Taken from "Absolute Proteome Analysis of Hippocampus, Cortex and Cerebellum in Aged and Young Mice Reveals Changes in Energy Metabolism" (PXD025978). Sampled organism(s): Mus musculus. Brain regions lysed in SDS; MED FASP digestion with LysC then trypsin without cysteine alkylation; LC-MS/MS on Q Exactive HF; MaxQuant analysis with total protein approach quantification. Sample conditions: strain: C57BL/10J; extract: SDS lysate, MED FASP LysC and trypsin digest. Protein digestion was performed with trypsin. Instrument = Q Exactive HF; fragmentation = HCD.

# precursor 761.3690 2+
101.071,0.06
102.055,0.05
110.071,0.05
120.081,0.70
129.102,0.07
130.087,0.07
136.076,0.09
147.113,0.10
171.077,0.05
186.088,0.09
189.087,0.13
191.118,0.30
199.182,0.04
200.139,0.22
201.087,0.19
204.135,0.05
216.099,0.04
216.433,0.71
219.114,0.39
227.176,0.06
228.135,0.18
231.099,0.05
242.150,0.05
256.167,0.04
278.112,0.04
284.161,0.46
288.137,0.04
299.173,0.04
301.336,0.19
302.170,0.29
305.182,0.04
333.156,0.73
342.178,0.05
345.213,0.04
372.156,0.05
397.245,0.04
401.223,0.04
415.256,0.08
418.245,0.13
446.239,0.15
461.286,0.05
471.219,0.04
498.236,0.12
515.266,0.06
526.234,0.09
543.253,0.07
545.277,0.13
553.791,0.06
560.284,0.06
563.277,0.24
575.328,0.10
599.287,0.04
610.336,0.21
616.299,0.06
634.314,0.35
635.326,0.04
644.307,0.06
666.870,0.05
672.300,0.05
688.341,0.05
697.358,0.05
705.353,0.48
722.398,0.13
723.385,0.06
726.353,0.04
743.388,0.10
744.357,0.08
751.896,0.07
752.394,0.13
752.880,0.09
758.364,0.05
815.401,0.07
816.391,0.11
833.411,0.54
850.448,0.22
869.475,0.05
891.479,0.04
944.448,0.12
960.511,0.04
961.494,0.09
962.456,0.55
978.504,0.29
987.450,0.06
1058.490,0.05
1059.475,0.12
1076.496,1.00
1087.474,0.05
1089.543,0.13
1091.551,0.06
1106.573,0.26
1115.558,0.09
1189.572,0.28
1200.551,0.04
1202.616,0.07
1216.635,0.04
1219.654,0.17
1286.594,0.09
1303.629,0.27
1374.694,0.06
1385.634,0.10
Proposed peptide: FANLNEQAARSTEA
Assignment confidence: 99%
Modified residues: none; Formula: C63H100N20O24; Monoisotopic mass: 1520.7219 Da; Precursor error: +1.0 ppm; Share of listed intensity explained: 56%; Bond coverage: 10 of 13; Organism: Mus musculus; Measured neutral mass: 1520.723 Da; Order not fixed by the main ion series: F1-A2, S11-T12, E13-A14
Labelled peaks: {"y5": 563.277, "y6": 634.314, "y7": 705.353, "y8": 833.411, "y9": 962.456, "y10": 1076.496, "y11": 1189.572, "b2": 219.114, "b3": 333.156, "b4": 446.239, "b5": 560.284, "b10": 1115.558, "b12": 1303.629, "y2-18": 201.087, "y6-18": 616.299, "y8-18": 815.401, "y8-17": 816.391, "y9-18": 944.448, "y10-18": 1058.490, "y10-17": 1059.475, "b5-17": 543.253, "b6-17": 672.300, "a2": 191.118, "a4": 418.245, "int ST-18": 171.077, "int AN": 186.088, "int ST": 189.087, "int NL-28": 200.139, "int NL": 228.135, "int TE": 231.099, "int ANL": 299.173, "int NLN": 342.178, "int NLNE": 471.219, "Imm-Q": 101.071, "Imm-E": 102.055, "Imm-F": 120.081}